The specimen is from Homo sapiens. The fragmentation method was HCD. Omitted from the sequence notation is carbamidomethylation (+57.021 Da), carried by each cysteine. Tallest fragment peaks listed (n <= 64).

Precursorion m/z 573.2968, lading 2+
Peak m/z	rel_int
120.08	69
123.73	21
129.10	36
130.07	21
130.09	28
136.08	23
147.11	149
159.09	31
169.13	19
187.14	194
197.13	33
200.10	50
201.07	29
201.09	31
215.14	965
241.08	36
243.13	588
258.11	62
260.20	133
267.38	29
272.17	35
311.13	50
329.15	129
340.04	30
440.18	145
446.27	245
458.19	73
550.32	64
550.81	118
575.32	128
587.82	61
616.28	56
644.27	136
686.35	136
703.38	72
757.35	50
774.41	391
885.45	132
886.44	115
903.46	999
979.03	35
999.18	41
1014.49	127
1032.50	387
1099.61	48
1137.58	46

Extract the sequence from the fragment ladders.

In neutral form, the 2+ precursor at m/z 573.2968 has a mass of 1144.579 Da.

y series, reading in from the C-terminus, initial value water plus a proton (19.018):
y1 147.11: +128.09 = K
y2 260.20: +113.09 = L/I
y3 446.27: +186.07 = W
y4 575.32: +129.05 = E
y5 703.38: +128.06 = Q
y6 774.41: +71.03 = A
y7 903.46: +129.05 = E
y8 1032.50: +129.04 = E
What is left from the last y ion to MH+: 113.09 = L/I

Assigned peptide LEEAQEWLK, theoretical mass 1144.576 Da. These steps cannot tell L from I.

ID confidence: 99%
Peak annotations: 903.46 is y7; 215.14 is a2; 243.13 is b2; 774.41 is y6; 1032.50 is y8; 446.27 is y3; 147.11 is y1; 686.35 is y5-NH3; 260.20 is y2; 885.45 is y7-H2O; 329.15 is internal EAQ; 575.32 is y4; 1014.49 is y8-H2O; 886.44 is y7-NH3; 458.19 is internal EEAQ; 703.38 is y5; 258.11 is internal QE; 311.13 is internal EAQ-H2O; 200.10 is internal AQ; 129.10 is y1-H2O; 159.09 is imm(W); 201.09 is internal EA; 130.09 is y1-NH3